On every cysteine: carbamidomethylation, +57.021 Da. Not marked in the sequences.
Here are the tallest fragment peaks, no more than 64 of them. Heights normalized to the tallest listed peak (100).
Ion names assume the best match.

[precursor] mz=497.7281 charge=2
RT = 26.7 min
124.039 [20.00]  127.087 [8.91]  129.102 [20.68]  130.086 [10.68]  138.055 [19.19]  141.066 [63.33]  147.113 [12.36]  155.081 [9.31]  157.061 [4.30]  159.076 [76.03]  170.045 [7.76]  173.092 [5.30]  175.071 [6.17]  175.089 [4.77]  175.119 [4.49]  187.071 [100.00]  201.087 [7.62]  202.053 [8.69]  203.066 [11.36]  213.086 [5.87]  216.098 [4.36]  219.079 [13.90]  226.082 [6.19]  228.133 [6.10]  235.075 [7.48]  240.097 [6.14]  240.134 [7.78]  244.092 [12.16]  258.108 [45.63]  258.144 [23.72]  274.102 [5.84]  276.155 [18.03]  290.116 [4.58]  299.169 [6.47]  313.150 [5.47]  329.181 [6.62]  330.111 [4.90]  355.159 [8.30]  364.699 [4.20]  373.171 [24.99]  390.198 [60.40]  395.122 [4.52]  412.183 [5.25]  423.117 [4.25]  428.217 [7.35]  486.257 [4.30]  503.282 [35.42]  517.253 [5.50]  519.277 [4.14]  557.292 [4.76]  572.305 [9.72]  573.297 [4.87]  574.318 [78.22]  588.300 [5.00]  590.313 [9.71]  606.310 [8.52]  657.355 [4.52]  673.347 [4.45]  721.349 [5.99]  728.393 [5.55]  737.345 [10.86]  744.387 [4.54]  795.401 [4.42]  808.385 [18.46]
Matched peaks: 147.113 [y1 +K], 276.155 [y2 +E], 390.198 [y3 +N], 503.282 [y4 +L], 574.318 [y5 +A], 721.349 [y6 +M[+15.9949]], 808.385 [y7 +S], 187.071 [b2 +GE], 274.102 [b3 +S], 129.102 [y1-H2O], 130.086 [y1-NH3], 258.144 [y2-H2O], 373.171 [y3-NH3], 486.257 [y4-NH3], 557.292 [y5-NH3], 657.355 [y6-CH4SO], 744.387 [y7-CH4SO], 159.076 [a2], 216.098 [internal NE-CO], 219.079 [internal M[+15.9949]A], 226.082 [internal NE-H2O], 228.133 [internal LN], 235.075 [internal SM[+15.9949]], 244.092 [internal NE], 299.169 [internal ALN]
Leading candidate: GESM[+15.9949]ALNEK - very strong
Molecular formula: C39H67N11O17S
Error: -2.1 ppm
Matched intensity: 60%
Bond coverage: 7 of 8
From protein: G protein-coupled receptor kinase 5 (GRK5, P34947)
Protein's organism: Homo sapiens
Neutral mass: 993.442 Da
Stretches of unproven order: G1-E2

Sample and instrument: The sample comes from Homo sapiens. Digestion protease: trypsin. Ions fragmented via HCD.